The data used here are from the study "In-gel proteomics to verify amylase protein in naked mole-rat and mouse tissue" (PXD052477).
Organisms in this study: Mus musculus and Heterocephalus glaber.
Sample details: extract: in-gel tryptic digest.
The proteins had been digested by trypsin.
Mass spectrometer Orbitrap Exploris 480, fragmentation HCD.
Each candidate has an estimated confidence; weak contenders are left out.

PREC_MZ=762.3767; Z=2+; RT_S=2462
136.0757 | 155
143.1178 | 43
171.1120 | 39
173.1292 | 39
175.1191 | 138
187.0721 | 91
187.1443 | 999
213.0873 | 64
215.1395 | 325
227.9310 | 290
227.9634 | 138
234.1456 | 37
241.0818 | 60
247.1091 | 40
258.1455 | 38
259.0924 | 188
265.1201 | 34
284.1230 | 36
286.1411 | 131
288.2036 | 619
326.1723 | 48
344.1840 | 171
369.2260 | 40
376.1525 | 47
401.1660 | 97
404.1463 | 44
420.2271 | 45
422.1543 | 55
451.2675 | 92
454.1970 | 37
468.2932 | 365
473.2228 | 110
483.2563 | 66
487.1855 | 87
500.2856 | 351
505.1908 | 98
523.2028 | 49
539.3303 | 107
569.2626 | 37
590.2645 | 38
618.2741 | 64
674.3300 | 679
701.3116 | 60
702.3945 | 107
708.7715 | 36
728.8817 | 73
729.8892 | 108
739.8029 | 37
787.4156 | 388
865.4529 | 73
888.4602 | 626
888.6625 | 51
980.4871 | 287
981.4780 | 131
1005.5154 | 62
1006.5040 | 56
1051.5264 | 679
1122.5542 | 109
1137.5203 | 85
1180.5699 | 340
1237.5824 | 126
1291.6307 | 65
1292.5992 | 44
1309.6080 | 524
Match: TIEEYTIC[Propionamide]PDLR 90%
Chemical formula: C66H106N16O23S
Monoisotopic mass: 1522.7337 Da
Intensity explained: 66%
Cleavages seen: 9 of 11
Order not shown by the fragments: T1-I2, P9-D10
Marked peaks:
Imm-Y	136.0757
y1+	175.1191
a2+	187.1443
internal PD	213.0873
b2+	215.1395
internal EE-H2O	241.0818
internal YT-H2O	247.1091
internal EE	259.0924
internal YT	265.1201
y2+	288.2036
b3-H2O+	326.1723
b3+	344.1840
internal EEY-H2O	404.1463
internal EEY	422.1543
b4+	473.2228
y4-NH3+	483.2563
y4+	500.2856
internal EEYT	523.2028
b5-H2O+	618.2741
y5+	674.3300
y6+	787.4156
y7+	888.4602
y8+	1051.5264
y9+	1180.5699
y10+	1309.6080